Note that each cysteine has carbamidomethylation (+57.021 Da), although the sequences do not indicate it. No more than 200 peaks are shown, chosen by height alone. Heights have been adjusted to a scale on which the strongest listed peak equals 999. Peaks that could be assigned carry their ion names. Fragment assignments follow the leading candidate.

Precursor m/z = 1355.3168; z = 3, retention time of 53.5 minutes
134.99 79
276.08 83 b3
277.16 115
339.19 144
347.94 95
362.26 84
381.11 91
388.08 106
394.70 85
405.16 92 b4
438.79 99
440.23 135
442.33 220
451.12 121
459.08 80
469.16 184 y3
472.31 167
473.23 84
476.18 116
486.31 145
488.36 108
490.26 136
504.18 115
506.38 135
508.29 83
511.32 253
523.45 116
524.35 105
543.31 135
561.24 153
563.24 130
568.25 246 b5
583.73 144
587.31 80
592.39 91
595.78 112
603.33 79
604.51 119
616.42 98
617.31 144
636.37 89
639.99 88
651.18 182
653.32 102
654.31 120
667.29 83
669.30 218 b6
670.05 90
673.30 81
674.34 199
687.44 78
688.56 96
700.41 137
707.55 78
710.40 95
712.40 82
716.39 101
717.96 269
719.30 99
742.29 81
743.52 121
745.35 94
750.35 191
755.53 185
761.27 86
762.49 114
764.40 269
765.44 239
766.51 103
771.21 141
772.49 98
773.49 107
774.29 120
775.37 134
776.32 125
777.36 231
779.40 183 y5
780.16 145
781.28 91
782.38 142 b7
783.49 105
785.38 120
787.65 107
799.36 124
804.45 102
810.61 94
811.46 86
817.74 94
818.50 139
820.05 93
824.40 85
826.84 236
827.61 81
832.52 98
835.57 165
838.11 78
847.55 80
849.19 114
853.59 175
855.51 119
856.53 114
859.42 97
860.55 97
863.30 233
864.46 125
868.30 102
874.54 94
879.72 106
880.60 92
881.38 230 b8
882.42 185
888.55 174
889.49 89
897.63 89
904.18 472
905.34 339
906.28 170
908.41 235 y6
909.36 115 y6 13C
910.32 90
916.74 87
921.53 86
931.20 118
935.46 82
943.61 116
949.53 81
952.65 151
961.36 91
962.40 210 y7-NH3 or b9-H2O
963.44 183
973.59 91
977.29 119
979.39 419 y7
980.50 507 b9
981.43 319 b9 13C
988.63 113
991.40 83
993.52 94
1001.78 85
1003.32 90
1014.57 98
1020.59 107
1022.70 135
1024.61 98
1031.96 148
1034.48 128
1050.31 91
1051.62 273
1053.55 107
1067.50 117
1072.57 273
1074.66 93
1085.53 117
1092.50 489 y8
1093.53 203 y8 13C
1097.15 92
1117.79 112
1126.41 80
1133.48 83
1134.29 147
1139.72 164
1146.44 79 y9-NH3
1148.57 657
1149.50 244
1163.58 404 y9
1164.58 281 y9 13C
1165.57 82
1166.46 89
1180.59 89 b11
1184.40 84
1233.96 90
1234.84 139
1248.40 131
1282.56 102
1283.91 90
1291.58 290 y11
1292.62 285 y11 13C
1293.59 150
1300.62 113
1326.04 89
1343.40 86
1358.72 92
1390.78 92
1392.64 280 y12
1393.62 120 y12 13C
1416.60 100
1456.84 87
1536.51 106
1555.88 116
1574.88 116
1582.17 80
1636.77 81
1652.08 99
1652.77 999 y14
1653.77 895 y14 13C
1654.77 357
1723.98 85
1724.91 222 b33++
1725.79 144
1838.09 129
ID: GAM(ox)EYTIVVAETADSPATLQYLAPYTGAALAEYFMYR
P(correct): 90%
Other possibilities: -
Molecular formula: C185H275N41O58S2; Calculated mass: 4062.9271 Da; Error: +0.4 ppm; Matched intensity: 26%; From protein: ATP synthase subunit alpha, chloroplastic (atpA, P56757)

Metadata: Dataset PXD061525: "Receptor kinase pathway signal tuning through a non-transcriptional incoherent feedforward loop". The sample material stems from Arabidopsis thaliana. Digestion protease: trypsin. The mass spectrometer used for acquisition was Orbitrap Fusion. MS2 resolution: low (0.5 m/z tolerance).